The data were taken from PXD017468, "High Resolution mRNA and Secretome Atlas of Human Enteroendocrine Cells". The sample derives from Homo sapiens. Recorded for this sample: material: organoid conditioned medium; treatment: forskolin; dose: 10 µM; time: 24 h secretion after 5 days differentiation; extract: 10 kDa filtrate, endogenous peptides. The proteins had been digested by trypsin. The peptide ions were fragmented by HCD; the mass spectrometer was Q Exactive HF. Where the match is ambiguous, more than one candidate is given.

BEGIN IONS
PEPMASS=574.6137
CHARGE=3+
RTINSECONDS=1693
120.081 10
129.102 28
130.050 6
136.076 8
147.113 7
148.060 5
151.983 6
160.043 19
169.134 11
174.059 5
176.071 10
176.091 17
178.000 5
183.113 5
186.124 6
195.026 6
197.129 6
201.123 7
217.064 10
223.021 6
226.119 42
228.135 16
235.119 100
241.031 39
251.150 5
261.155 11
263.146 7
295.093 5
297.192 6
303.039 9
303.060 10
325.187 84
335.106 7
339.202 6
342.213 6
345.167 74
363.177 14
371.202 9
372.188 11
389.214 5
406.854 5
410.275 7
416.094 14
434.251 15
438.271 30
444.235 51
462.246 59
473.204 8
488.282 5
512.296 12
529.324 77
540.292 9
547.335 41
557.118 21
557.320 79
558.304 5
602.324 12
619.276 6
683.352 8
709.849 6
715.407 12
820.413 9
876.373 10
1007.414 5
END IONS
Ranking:
* M[Oxidation]KEVDEQMLNVQNK (prob. 0.85)
* something else (prob. 0.15)
Chemical formula: C70H120N20O26S2
Calculated mass: 1720.8124 Da
Explained intensity: 10%
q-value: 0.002
Observed mass: 1720.819 Da
Termini: one end was not made by the enzyme
Residues whose order the peaks leave open: M1-D5, E6-Q7
Annotation: y1 (147.113), y2 (261.155), y3 (389.214), y4 (488.282), y5 (602.324), y6 (715.407), b5 (619.276), b7 (876.373), b8 (1007.414), y1-H2O (129.102), y3-H2O (371.202), y3-NH3 (372.188)